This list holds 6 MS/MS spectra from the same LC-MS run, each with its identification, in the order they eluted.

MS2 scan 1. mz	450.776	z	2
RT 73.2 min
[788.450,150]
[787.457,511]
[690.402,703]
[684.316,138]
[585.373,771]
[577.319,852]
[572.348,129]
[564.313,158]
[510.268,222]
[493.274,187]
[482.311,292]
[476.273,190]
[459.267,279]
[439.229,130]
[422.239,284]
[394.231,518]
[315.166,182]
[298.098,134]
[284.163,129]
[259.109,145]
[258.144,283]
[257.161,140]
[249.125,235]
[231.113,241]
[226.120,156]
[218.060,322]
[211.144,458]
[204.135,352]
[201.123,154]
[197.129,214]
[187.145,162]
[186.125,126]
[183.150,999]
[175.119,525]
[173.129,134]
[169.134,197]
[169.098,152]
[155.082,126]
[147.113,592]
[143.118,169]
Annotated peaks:
147.11: y(1)
476.27: y(4)
577.32: y(5)
690.40: y(6)
787.46: y(7)
394.23: y(7)²⁺
211.14: b(2)
258.14: y(2)-H2O
183.15: a(2)
173.13: int. SL-CO
201.12: int. SL
Possible identities:
1) LPITSLEK (99%)
PTMs: none
Elemental formula: C41H73N9O13
Calculated mass: 899.5328 Da
Intensity explained: 46%
Cleavages seen: 5 of 7
From protein: Complement C1s subcomponent (C1s, Q6P6T1)
Protein positions: 587-594

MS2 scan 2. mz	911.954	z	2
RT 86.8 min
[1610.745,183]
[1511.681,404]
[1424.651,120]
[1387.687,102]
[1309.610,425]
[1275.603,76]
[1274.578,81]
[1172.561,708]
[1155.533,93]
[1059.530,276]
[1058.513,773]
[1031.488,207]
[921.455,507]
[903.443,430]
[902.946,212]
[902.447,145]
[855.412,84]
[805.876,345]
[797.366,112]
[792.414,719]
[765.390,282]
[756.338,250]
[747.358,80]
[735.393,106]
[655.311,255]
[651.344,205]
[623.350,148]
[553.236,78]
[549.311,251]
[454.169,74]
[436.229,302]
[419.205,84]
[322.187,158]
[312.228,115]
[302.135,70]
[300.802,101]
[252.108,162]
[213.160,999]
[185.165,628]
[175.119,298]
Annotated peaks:
175.12: y(1)
322.19: y(2)
436.23: y(3)
549.31: y(4)
735.39: y(5)
792.41: y(6)
921.46: y(7)
1058.51: y(8)
1172.56: y(9)
1309.61: y(10)
655.31: y(10)²⁺
1424.65: y(11)
1511.68: y(12)
756.34: y(12)²⁺
1610.75: y(13)
805.88: y(13)²⁺
855.41: y(14)²⁺
213.16: b(2)
312.23: b(3)
651.34: b(6)
765.39: b(7)
902.45: b(8)
1031.49: b(9)
1274.58: b(11)
1387.69: b(12)
419.21: y(3)-NH3
1155.53: y(9)-NH3
797.37: y(13)-NH3²⁺
185.17: a(2)
623.35: a(6)
902.95: parent-H2O²⁺
903.44: parent-NH3²⁺
252.11: int. HN
302.14: int. VSD
454.17: int. SDHN
Possible identities:
1) IVVSDHNHEGWLNFR (99%)
PTMs: none
Elemental formula: C82H119N25O23
Calculated mass: 1821.8911 Da
Intensity explained: 94%
Cleavages seen: 14 of 14

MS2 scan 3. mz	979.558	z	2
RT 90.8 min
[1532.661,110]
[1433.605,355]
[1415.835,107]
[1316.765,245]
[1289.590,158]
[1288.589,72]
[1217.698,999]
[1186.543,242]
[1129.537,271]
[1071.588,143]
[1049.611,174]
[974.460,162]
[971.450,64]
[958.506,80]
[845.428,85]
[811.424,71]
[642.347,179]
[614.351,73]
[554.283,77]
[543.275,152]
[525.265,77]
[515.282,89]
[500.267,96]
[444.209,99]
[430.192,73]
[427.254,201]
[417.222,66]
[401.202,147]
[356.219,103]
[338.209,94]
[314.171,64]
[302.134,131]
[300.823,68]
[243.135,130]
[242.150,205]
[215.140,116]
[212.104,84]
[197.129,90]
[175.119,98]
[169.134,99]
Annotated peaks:
1049.61: y(9)
1217.70: y(11)
1316.77: y(12)
1415.84: y(13)
242.15: b(2)
444.21: b(4)
543.28: b(5)
642.35: b(6)
525.27: b(5)-H2O
515.28: a(5)
614.35: a(6)
302.13: int. SDV
314.17: int. DVV
401.20: int. SDVV
430.19: int. QSDV
Possible identities:
1) LQSDVVVPAPQSHQVLIK (90%)
PTMs: none
Elemental formula: C88H148N24O26
Calculated mass: 1957.0997 Da
Intensity explained: 47%
Cleavages seen: 6 of 17
From protein: Quinone oxidoreductase (Cryz, Q6AYT0)
Protein positions: 24-41

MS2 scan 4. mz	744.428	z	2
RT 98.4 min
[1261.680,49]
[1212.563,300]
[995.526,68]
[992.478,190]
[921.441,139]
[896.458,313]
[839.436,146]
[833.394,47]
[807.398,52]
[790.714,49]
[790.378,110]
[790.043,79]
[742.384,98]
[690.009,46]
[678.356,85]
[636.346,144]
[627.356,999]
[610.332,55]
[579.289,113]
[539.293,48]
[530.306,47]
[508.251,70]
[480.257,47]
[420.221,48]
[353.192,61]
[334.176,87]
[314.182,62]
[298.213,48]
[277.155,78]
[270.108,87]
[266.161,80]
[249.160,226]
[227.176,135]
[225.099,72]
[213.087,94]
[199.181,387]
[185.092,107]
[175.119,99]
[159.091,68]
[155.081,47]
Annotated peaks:
539.29: y(9)²⁺
1261.68: y(11)
227.18: b(2)
298.21: b(3)
199.18: a(2)
Possible identities:
1) IIAIDINSEKFPK (90%)
PTMs: none
Elemental formula: C69H114N16O20
Calculated mass: 1486.8395 Da
Intensity explained: 13%
Cleavages seen: 3 of 12
From protein: All-trans-retinol dehydrogenase [NAD(+)] ADH4 (Adh4, Q64563)
Protein positions: 224-236
Looks chimeric with: YLGYANEVGEAFR (2+, m/z 744.86): y(1) 175.12, b(2) 277.16, b(3) 334.18, y(5) 579.29, y(6) 678.36, y(7) 807.40, y(8) 921.44, y(9) 992.48, y(11) 1212.56

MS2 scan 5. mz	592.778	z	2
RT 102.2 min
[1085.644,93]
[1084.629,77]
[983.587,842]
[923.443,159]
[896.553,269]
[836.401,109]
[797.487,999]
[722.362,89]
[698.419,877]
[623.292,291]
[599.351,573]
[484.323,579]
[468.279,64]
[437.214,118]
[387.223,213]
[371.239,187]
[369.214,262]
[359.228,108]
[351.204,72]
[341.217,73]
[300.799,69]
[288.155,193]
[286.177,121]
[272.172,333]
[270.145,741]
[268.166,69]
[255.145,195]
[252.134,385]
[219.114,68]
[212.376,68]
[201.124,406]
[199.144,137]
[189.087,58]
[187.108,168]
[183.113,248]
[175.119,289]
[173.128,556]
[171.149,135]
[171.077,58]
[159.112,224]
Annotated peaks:
175.12: y(1)
437.21: y(3)
623.29: y(4)
722.36: y(5)
836.40: y(6)
923.44: y(7)
Possible identities:
1) GGFSNVWFDR (90%)
PTMs: none
Elemental formula: C55H73N15O15
Calculated mass: 1183.5411 Da
Intensity explained: 10%
Cleavages seen: 6 of 9
From protein: palmitoyl-protein hydrolase (Lyplal1, A0ABK0LED6)
Protein positions: 93-102
Looks chimeric with: VTSVVVDIVPR (2+, m/z 592.36): b(2) 201.12, y(2) 272.17, b(3) 288.16, y(3) 371.24, b(4) 387.22, y(4) 484.32, y(5) 599.35, y(6) 698.42, y(7) 797.49, y(8) 896.55, y(9) 983.59, y(10) 1084.63

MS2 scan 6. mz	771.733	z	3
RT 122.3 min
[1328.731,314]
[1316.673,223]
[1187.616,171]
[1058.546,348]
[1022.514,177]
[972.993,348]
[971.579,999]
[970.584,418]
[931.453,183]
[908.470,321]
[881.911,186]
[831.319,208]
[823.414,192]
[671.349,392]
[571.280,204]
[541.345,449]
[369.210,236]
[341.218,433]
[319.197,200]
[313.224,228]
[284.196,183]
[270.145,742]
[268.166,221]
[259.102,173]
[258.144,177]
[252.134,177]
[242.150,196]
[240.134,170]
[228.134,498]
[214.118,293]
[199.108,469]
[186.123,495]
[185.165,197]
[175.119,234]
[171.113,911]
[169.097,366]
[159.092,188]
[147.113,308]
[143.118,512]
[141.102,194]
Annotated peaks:
147.11: y(1)
1187.62: y(10)
1316.67: y(11)
823.41: y(14)²⁺
908.47: y(16)²⁺
972.99: y(17)²⁺
1022.51: y(18)²⁺
199.11: b(2)
270.15: b(3)
369.21: b(4)
313.22: y(3)-H2O
252.13: b(3)-H2O
171.11: a(2)
242.15: a(3)
341.22: a(4)
268.17: int. PAV
Possible identities:
1) TPAVEGLTEVEEEELRAELAK (90%)
PTMs: none
Elemental formula: C99H165N25O38
Calculated mass: 2312.1747 Da
Intensity explained: 41%
Cleavages seen: 8 of 20
From protein: Tumor protein D54 (Tpd52l2, Q6PCT3)
Protein positions: 35-55

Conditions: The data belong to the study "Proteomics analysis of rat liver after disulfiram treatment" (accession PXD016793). Material from Rattus norvegicus was analysed. Sample details: strain: Sprague-Dawley; material: liver; treatment: disulfiram; dose: 100 mg/kg body weight; medium: standard diet; time: 12 weeks. Cleavage enzyme: trypsin. The fragmentation method was HCD, and the measurements were made on Q Exactive.